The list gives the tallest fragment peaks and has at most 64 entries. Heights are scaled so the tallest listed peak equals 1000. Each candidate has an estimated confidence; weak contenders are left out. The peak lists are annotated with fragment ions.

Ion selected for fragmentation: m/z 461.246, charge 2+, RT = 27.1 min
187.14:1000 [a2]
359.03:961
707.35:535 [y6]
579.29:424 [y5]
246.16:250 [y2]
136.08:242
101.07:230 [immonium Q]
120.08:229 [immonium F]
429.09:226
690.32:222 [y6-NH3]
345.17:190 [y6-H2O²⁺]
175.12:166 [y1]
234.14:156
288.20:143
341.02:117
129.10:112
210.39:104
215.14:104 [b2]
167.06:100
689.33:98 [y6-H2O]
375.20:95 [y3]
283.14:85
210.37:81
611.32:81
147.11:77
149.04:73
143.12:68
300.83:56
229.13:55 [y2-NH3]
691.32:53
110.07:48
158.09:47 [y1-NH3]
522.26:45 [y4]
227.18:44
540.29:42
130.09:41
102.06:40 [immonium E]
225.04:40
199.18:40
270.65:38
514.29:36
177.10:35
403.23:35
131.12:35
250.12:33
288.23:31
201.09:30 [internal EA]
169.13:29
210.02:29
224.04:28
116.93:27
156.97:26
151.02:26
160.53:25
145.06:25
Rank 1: TLQGFEAR
Conf.: 0.90
Also possible: none in contention
Mods: none | Molecular formula: C40H64N12O13 | Intensity explained: 52% | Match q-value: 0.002

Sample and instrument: The protease here was trypsin. The instrument in this experiment was Q Exactive HF.